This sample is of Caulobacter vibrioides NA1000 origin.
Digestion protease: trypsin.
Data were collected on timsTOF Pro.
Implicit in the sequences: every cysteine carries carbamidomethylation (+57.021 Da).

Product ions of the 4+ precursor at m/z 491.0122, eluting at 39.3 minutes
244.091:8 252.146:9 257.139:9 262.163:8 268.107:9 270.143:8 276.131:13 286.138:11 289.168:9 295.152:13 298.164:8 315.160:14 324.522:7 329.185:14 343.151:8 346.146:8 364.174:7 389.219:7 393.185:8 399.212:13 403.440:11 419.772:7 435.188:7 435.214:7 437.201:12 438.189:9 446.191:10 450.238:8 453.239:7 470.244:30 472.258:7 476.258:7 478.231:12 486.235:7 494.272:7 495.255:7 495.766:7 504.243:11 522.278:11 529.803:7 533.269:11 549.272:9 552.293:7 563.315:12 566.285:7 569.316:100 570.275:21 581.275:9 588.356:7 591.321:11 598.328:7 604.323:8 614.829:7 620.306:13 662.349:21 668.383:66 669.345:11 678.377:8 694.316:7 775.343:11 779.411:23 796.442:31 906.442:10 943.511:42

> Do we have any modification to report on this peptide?
The answer is no.

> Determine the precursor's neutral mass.
M = (m/z − 1.00728) × 4 = 1960.020 Da.

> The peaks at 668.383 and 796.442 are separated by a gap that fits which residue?
Taking the difference yields 128.059, in agreement with glutamine (Q), residue mass 128.059.

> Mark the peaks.
569.316 = y5+ | 668.383 = y6+ | 943.511 = y8+ | 796.442 = y7+ | 470.244 = y4+ | 779.411 = y7-NH3+ | 662.349 = b6+ | 315.160 = b3+ | 399.212 = y3+ | 295.152 = y2-NH3+ | 563.315 = a5+ | 478.231 = b4+ | 286.138 = int GDI | 591.321 = b5+ | 504.243 = int DIFQ | 450.238 = a4+ | 244.091 = int AGD | 389.219 = int IFQ | 472.258 = y8++ | 552.293 = y5-NH3+ | 614.829 = y11++

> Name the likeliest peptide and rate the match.
  AKDYIAAGDIFQVVASHR | 99%

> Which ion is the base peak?
The ion y5+ gives the peak at m/z 569.316; it corresponds to the last 5 residues (VASHR), charge 1+.